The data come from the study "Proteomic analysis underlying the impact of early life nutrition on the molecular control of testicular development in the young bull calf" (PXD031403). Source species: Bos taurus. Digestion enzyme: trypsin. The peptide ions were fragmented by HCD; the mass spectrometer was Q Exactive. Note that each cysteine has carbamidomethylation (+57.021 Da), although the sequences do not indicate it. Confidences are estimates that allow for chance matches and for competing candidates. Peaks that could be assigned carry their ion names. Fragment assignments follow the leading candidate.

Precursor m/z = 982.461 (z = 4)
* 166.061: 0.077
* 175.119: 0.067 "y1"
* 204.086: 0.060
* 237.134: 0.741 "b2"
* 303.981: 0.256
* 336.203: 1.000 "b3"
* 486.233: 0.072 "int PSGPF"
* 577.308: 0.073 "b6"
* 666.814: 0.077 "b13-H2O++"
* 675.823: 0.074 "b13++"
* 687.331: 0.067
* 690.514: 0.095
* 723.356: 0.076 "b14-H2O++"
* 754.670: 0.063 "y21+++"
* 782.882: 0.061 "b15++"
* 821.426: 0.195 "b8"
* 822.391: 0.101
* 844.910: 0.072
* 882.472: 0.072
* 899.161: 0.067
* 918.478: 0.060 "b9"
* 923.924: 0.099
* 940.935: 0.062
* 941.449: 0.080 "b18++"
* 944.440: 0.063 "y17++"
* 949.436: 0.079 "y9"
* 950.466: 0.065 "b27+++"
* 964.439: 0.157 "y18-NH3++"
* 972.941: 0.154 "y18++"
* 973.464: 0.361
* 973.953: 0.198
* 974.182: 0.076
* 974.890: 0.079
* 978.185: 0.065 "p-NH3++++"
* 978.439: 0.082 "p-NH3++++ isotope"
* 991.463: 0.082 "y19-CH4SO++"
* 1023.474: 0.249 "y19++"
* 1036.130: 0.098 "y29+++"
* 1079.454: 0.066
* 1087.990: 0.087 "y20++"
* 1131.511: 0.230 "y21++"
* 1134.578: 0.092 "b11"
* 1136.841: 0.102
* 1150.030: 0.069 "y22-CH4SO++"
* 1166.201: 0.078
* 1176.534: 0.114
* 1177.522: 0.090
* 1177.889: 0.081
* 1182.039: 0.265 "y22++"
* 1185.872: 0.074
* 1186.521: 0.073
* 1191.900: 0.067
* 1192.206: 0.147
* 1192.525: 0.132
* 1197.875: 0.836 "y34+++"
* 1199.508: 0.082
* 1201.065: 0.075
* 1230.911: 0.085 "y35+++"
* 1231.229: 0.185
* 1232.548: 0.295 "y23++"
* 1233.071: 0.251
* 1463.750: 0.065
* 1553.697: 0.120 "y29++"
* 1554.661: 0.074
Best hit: VHVPSGPFPDTESLTTSETGNSDISRHESLGSPM[Oxidation]GER - fairly confident, 90%
Calculated mass: 3925.8025 Da
Protein: Starch-binding domain-containing protein 1 (STBD1, E1BAJ4)
Protein positions: 107-143
Observed mass: 3925.815 Da
Order taken from the database: V1-H2, P4-G6, P7-F8, D10-T11, E12-S13, N21-H27, S29-E36